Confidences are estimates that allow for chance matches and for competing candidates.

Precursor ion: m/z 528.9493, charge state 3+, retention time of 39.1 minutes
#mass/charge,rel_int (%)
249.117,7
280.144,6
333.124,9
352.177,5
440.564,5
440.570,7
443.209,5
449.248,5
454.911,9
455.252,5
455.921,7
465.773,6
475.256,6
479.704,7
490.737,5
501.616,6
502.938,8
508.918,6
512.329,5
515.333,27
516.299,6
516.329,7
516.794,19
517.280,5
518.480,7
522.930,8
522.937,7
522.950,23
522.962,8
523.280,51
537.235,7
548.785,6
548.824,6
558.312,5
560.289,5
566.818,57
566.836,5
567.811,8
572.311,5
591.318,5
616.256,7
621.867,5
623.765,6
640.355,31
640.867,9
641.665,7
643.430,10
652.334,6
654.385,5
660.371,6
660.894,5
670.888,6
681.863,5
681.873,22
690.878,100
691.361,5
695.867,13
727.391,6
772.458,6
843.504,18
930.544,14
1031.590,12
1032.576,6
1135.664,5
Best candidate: GFTFTTSAEKQIVR [99%]
Molecular formula: C71H113N19O22
Bond coverage: 9 of 13
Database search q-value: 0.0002
Species: Candidatus Lokiarchaeum
Observed mass: 1583.826 Da
Order not fixed by the main ion series: G1-F2, Q11-R14
Marked peaks:
y4 515.333
y5 643.430
y6 772.458
y7 843.504
y8 930.544
y8^2 465.773
y9 1031.590
y9^2 516.299
y10^2 566.818
y11^2 640.355
y12^2 690.878
y10-NH3^2 558.312
y12-H2O^2 681.873
p-H2O^3 522.950
p-NH3^3 523.280

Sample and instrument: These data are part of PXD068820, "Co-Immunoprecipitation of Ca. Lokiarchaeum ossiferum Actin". Sample species: Candidatus Lokiarchaeum ossiferum. Mild formaldehyde crosslinking, detergent lysis, anti-Lokiactin or IgG magnetic-bead IP; on-bead LysC/trypsin digestion, C18 StageTips; nanoLC (Aurora C18, 60 min gradient) on timsTOF HT in DDA-PASEF mode; FragPipe label-free quantification. Sample details: material: formaldehyde-crosslinked cell lysate; treatment: anti-Lokiactin antibody pull-down; extract: immunoprecipitation, on-bead digest. The protein sample was treated with trypsin for digestion. Measured on timsTOF HT.